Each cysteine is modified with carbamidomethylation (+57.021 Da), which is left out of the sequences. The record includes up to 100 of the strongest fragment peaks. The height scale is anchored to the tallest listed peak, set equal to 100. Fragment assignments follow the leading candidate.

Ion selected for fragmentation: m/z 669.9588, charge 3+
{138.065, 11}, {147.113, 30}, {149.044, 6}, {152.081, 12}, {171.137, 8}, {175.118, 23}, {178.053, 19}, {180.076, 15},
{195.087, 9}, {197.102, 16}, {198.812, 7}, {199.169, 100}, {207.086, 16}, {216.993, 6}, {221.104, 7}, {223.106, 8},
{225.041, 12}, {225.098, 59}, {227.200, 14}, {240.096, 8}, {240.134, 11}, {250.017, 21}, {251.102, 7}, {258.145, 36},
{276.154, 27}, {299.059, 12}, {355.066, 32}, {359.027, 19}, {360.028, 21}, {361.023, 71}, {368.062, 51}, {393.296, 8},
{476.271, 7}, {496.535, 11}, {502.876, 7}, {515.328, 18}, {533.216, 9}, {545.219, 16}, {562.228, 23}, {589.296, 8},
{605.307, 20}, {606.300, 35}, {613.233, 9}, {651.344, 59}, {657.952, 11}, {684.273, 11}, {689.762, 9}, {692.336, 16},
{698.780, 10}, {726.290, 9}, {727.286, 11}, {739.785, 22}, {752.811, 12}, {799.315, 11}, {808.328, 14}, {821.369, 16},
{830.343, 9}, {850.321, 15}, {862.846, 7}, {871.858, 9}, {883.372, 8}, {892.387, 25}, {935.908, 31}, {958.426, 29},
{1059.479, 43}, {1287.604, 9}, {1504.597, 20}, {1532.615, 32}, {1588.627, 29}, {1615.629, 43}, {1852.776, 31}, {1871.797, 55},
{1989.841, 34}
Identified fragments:
y1 +K: 147.113
y2 +E: 276.154
y4 +TV: 476.271
y7 +E[Cation:Na]GH: 821.369
y8 +H: 958.426
y9 +T: 1059.479
y15++: 892.387
y16++ +S: 935.908
b2 +HS: 225.098
b5 +SYS: 562.228
b7 +CQ: 850.321
b13: 1532.615
y2-H2O: 258.145
y15-H2O++: 883.372
y16-H2O: 1852.776
b2-H2O: 207.086
b12-NH3++: 689.762
b14-H2O: 1615.629
b14-H2O++: 808.328
a2: 197.102
a13: 1504.597
Top hit: HSSYSCQVTHEGHTVEK and a sodium ion in place of a proton (+21.982 Da), position not fixed by the fragments
Probability: 0.90
Observed mass: 2006.855 Da

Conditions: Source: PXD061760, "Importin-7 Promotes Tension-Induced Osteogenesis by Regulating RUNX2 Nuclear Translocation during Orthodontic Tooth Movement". Sample species: Rattus norvegicus. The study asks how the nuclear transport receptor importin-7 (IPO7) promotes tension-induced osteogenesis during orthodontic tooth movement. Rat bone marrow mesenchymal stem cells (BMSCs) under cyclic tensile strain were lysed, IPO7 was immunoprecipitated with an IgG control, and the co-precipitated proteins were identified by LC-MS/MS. The sample: material: bone marrow mesenchymal stem cells (lysate); pull-down: anti-IPO7 antibody; extract: immunoprecipitate. Digested with trypsin. Which instrument? Q Exactive. Charge deconvolution was applied to those fragments whose charge was readable.